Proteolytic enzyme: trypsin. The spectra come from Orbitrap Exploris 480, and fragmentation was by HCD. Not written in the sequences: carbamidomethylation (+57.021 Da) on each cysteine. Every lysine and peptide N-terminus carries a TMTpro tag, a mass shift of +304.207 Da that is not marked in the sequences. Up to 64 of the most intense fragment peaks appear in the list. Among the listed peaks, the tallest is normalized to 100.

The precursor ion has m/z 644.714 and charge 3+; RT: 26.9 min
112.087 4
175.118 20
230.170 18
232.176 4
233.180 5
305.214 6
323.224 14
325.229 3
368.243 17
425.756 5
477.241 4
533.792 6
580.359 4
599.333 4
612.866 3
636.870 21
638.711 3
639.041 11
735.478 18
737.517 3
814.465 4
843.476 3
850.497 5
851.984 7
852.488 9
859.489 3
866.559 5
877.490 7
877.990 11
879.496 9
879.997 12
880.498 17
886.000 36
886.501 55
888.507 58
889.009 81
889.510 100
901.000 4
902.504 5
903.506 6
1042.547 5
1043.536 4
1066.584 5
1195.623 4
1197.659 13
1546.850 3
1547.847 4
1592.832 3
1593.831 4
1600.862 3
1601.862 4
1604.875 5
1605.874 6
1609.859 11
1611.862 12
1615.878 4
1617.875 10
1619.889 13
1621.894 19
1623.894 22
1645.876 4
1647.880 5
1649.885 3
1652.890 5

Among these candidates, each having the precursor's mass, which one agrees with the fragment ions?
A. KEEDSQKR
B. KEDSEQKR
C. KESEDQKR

The peptide is KESEDQKR (C). Totals of matched b and y ions: 10 for A, 10 for B and 12 for C.

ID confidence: 0.98
Annotated peaks:
112.09 immonium R-17
175.12 y1
305.21 cleaved tag
368.24 y3^2
425.76 y4^2
533.79 y6^2
599.33 b5^2
638.71 prec-18^3
639.04 prec-17^3
735.48 y3
737.52 b1
850.50 y4
866.56 b2
1066.58 y6
1195.62 y7
1197.66 b5